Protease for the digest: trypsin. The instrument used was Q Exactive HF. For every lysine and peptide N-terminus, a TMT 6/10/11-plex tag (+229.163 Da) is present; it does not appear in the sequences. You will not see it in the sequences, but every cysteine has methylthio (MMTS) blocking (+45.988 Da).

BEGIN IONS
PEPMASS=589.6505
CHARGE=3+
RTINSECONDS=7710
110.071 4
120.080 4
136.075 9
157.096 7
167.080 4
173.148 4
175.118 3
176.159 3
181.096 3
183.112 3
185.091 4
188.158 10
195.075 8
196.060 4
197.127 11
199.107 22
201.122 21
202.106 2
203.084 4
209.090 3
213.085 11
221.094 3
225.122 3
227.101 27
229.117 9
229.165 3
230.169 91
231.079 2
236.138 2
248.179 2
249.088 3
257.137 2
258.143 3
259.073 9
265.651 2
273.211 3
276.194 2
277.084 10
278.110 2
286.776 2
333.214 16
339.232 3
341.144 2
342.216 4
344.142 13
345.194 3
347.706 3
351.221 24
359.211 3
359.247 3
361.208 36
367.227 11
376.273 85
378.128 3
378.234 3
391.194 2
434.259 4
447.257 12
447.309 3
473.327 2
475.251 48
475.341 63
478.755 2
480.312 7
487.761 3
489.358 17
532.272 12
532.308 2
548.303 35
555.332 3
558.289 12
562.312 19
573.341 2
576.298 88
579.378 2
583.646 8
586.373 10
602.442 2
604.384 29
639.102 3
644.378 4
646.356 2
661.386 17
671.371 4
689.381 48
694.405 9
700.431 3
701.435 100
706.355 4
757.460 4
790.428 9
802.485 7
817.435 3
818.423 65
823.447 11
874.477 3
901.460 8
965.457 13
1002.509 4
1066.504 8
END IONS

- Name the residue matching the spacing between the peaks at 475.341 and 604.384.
  The residue matching the gap of 129.043 is glutamate (E), residue mass 129.043.

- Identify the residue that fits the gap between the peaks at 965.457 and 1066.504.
  Delta = 101.047; match: threonine (T) (residue mass 101.048).

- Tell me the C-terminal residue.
  Residue: lysine (K).

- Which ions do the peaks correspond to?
  y1 +K: 376.273
y2 +V: 475.341
y3 +E: 604.384
y4 +P: 701.435
y4++: 351.221
y5 +T: 802.485
b1 +M: 361.208
b2 +N: 475.251
b3 +T: 576.298
b4 +L: 689.381
b5 +E: 818.423
b6 +M(+15.99): 965.457
b7 +T: 1066.504
y1-NH3: 359.247
y3-H2O: 586.373
y4-H2O++: 342.216
b3-H2O: 558.289
b4-H2O: 671.371
b6-CH4SO: 901.460
b7-CH4SO: 1002.509
a1: 333.214
a2: 447.257
a3: 548.303
a4: 661.386
a5: 790.428
precursor-H2O+++: 583.646
internal TP-H2O: 181.096
internal TP: 199.107
internal EV-CO: 201.122
internal PE-H2O: 209.090
internal M(+15.99)T-CO: 221.094
internal PE: 227.101
internal EV: 229.117
internal M(+15.99)T-H2O: 231.079
internal M(+15.99)T: 249.088
internal EM(+15.99)-H2O: 259.073
internal EM(+15.99): 277.084
internal EM(+15.99)T: 378.128
whole tag: 230.169

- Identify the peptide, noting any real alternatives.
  {"MNTLEM(+15.99)TPEVK": "confident, 99%"}

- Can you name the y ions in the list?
  y1, y2, y3, y4 and y5.